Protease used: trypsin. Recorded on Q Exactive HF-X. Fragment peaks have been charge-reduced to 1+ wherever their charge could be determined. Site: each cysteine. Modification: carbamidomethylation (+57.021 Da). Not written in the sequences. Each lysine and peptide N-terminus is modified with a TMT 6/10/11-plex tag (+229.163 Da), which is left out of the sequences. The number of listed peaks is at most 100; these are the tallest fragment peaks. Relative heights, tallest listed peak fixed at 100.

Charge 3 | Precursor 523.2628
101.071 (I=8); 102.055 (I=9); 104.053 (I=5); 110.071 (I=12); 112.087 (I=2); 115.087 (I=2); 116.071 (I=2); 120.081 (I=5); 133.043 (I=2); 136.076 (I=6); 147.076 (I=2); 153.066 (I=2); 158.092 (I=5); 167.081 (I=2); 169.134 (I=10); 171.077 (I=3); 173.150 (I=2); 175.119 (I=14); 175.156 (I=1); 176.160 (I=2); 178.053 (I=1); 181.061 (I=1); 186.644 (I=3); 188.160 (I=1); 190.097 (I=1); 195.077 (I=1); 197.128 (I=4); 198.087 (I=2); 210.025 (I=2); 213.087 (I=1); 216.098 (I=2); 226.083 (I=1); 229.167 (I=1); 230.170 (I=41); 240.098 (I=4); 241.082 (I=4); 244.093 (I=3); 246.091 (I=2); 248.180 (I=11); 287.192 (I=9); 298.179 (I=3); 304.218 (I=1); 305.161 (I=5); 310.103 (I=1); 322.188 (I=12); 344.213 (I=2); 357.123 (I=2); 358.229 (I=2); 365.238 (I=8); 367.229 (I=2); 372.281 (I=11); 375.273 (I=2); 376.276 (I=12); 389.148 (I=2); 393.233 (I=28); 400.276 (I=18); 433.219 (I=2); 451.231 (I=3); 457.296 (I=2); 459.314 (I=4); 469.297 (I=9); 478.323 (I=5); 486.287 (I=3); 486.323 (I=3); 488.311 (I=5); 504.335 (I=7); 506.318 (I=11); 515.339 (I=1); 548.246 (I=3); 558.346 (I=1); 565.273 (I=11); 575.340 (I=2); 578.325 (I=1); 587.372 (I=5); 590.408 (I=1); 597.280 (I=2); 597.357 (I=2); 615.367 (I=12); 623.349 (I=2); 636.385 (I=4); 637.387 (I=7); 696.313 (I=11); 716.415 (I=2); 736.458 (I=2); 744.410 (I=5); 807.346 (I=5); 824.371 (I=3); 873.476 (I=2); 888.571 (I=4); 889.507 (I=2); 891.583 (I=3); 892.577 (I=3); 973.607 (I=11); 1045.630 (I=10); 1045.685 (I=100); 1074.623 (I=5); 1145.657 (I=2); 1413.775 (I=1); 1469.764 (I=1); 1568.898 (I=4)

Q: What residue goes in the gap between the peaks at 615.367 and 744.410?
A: The residue matching the gap of 129.043 is glutamate (E), residue mass 129.043.

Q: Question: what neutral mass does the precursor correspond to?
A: Computed: 1566.767 Da. Method: (m/z − 1.00728) × 3.

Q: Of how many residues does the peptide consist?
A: 11 residues in total.

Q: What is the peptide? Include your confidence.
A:
  GISQEQMNEFR 99%

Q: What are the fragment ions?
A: {"230.170": "intact tag", "400.276": "b2", "175.119": "y1", "322.188": "y2", "615.367": "b4", "696.313": "y5", "565.273": "y4", "372.281": "a2", "102.055": "E immonium", "287.192": "b1", "469.297": "b3-H2O", "101.071": "Q immonium", "120.081": "F immonium", "744.410": "b5", "158.092": "y1-NH3", "587.372": "a4", "807.346": "y6-NH3", "104.053": "M immonium", "305.161": "y2-NH3", "459.314": "a3", "451.231": "y3", "548.246": "y4-NH3", "824.371": "y6", "716.415": "a5", "389.148": "internal EQM", "433.219": "y3-H2O", "112.087": "R-NH3 immonium", "597.357": "b4-H2O"}

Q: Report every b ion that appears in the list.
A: b1, b2, b4 and b5.

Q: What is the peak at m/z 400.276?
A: Peak at m/z 400.276, assigned b2: the first 2 residues (GI), charge 1+.